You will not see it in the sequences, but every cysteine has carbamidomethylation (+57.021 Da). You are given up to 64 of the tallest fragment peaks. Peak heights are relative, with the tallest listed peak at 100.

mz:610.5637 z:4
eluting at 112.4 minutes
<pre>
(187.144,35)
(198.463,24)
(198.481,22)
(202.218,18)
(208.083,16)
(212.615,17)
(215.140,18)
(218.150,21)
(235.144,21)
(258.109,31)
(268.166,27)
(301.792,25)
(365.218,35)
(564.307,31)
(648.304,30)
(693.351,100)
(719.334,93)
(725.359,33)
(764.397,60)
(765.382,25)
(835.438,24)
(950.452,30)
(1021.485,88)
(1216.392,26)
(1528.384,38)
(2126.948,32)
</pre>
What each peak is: internal TI-CO = 187.144 | internal TI = 215.140 | y2+ = 218.150 | a2+ = 235.144 | internal QE = 258.109 | y3+ = 365.218 | y5+ = 564.307 | b5+ = 648.304 | y6+ = 693.351 | b6+ = 719.334 | y7+ = 764.397 | y8+ = 835.438 | y9+ = 950.452 | y10+ = 1021.485
Putative peptide: YVQEQALSTIATIADAAEQAFAK (0.90)
PTMs: none; Formula: C108H171N27O37; Monoisotopic mass: 2438.2329 Da; Share of listed intensity explained: 67%; Bonds covered: 10 of 22; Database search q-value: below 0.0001; From protein: Importin N-terminal domain-containing protein (SMACR_03526, A0A8S9A677)

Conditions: Biological source: Sordaria macrospora. Experimental condition: strain: R19027 (wild type); genotype: wild type; genome: PRJNA391581; material: mycelium; time: 7 days; medium: BMM liquid medium; method: trypsin digestion, pH 8. The digesting enzyme was trypsin.